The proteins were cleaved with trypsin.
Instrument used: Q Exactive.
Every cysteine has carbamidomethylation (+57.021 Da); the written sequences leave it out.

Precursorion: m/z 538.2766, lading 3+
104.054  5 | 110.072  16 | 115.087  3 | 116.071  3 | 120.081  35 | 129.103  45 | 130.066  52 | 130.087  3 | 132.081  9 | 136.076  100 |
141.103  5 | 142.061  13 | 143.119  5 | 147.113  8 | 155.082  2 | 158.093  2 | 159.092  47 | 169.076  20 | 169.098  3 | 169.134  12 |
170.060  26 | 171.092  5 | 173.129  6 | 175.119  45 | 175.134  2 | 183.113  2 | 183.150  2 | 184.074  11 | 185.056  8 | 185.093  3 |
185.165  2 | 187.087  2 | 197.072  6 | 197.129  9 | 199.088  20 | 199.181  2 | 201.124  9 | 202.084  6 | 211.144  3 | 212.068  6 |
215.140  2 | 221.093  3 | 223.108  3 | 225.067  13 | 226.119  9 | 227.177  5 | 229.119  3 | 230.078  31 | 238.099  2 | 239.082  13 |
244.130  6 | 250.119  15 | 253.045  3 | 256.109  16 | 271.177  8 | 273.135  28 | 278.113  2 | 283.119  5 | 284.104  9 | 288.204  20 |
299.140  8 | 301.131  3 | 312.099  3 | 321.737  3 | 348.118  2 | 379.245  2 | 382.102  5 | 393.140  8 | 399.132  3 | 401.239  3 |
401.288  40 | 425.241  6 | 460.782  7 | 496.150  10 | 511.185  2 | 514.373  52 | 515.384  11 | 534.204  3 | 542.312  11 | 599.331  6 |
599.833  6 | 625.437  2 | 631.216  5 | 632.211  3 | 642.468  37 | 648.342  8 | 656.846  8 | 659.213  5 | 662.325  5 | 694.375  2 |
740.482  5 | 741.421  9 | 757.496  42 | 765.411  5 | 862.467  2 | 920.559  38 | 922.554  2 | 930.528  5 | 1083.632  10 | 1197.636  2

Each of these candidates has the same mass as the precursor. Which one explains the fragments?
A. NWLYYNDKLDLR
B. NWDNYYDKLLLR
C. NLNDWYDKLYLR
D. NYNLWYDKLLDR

Answer: B (NWDNYYDKLLLR). Matched b and y ions by option: 4 for A, 14 for B, 2 for C and 2 for D.

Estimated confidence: almost certain
Peak labels: immonium Y 136.08, y4 514.37, immonium W 159.09, y1 175.12, y6 757.50, y3 401.29, y7 920.56, y5 642.47, internal-DN 230.08, a2 273.14, y2 288.20, internal-NY-CO 250.12, y8²⁺ 542.31, y8 1083.63, b2-NH3 284.10, y2-NH3 271.18, internal-DNY 393.14, y10-NH3²⁺ 648.34, y10²⁺ 656.85, y7²⁺ 460.78, y9²⁺ iso1 599.83, y9²⁺ 599.33, internal-DK 244.13, internal-DN-CO 202.08, internal-LL 227.18, b2-H2O 283.12, b2 301.13, y5²⁺ 321.74, b3-NH3 399.13, y1-NH3 158.09, internal-LL-CO 199.18, internal-NY 278.11, y5-NH3 625.44